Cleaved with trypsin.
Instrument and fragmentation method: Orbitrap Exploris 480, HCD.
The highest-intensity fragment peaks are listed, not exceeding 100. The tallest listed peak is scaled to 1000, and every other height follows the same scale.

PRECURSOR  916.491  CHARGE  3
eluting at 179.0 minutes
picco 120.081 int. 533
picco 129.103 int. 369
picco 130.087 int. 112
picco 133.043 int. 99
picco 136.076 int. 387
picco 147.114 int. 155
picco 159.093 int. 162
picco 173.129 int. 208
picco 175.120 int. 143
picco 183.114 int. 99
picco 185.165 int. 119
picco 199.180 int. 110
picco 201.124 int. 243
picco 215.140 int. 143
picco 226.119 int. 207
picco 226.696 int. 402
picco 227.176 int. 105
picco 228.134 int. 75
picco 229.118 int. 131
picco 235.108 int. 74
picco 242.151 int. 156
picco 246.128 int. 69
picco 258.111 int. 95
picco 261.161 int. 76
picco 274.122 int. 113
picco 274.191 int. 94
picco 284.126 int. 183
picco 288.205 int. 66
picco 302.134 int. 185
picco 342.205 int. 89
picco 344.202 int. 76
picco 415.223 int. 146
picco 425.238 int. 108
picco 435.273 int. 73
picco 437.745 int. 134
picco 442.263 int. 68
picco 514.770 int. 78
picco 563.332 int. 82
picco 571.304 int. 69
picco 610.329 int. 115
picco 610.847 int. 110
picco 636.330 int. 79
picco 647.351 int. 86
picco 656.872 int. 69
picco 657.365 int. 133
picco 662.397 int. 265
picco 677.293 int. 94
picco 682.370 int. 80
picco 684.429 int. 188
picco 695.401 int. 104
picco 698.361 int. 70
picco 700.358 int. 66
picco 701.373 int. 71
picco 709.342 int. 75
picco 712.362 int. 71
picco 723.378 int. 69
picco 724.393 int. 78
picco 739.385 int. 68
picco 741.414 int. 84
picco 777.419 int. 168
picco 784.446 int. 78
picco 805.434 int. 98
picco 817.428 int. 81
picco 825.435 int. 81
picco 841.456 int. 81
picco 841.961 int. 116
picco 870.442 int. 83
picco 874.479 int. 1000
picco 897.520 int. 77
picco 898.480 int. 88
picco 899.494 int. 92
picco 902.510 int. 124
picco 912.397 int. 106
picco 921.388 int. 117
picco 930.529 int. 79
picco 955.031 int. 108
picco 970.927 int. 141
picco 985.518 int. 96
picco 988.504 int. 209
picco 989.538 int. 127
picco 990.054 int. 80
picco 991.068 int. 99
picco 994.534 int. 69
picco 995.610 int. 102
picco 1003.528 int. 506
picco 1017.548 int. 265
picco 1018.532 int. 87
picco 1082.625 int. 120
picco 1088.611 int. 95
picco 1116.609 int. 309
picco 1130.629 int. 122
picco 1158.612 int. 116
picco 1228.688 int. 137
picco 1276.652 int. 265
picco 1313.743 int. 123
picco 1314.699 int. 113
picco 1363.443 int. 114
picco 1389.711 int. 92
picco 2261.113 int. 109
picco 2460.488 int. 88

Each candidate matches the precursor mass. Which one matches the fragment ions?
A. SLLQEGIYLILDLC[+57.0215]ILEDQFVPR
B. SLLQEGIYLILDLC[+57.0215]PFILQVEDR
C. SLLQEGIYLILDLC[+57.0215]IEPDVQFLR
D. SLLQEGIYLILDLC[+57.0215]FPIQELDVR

SLLQEGIYLILDLC[+57.0215]IEPDVQFLR, choice C. Matched b and y ions per candidate: 11 for A, 10 for B, 18 for C and 11 for D.

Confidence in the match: 99%
Fragment ions:
mz,ion
120.08,F immonium
133.04,C(cam) immonium
136.08,Y immonium
173.13,a2
175.12,y1
183.11,b2-H2O
201.12,b2
288.21,y2
342.21,internal ILD
425.24,b4-NH3
435.27,y3
437.75,y7 2+
442.26,b4
563.33,y4
571.30,b5
610.33,b6-H2O
662.40,y5
724.39,b7-NH3
741.41,b7
777.42,y6
874.48,y7
985.52,y8-H2O
1003.53,y8
1017.55,b9
1116.61,y9
1130.63,b10
1276.65,y10
1389.71,y11